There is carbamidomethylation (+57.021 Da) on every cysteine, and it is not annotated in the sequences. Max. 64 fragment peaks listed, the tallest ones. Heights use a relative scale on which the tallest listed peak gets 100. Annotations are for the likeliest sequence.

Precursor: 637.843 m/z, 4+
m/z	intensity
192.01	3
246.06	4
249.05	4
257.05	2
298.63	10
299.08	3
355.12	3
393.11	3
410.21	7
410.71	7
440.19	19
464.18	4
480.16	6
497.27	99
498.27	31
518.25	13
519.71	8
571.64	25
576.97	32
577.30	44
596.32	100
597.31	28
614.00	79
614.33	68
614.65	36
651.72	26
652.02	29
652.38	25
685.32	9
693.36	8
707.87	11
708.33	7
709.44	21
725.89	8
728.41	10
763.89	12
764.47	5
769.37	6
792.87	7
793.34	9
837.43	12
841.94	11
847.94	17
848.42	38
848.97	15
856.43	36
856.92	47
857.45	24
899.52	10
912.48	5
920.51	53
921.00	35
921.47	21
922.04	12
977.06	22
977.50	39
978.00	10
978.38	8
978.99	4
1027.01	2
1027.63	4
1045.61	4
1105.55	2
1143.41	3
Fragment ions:
246.06 → y2 +AR
440.19 → y4 +GH
497.27 → y5 +G
249.05 → y5(2+)
596.32 → y6 +V
298.63 → y6(2+)
709.44 → y7 +L
355.12 → y7(2+)
837.43 → y8 +Q
769.37 → b7
518.25 → b9(2+) +EH
693.36 → b12(2+) +VHL
728.41 → b13(2+) +A
763.89 → b14(2+) +A
856.92 → b16(2+) +GQ
571.64 → b16(3+)
920.51 → b17(2+) +Q
614.00 → b17(3+)
977.50 → b18(2+) +L
652.02 → b18(3+)
410.21 → b4-18
707.87 → y14(2+) or y20(3+)
847.94 → b16-17(2+) or b16-18(2+)
498.27 → y5 M+1
597.31 → y6 M+1
Best candidate: EAARDLLEHVHLAAGQQLVGGHAR
Confidence in the match: 0.99
Chemical formula: C109H178N38O33
Calculated monoisotopic mass: 2547.3419 Da
Cleavages seen: 11 of 23
Taxon: Acidithiobacillus caldus
Stretches of unproven order: E1-L7, E8-H9, V10-L12, G15-Q16, G21-H22, A23-R24

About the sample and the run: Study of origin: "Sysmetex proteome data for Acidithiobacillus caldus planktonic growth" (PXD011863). Sample: Acidithiobacillus caldus. Part of a biomining project studying planktonic and mineral-attached (biofilm) cells of acidophilic bacteria during chalcopyrite bioleaching, alone or in combinations and inoculation orders. This dataset holds proteomes of planktonic Acidithiobacillus caldus cells. Sample conditions: material: planktonic cells. Protein digestion was performed with trypsin. Data were collected on LTQ Orbitrap Elite. MS2 resolution: low (0.5 m/z tolerance).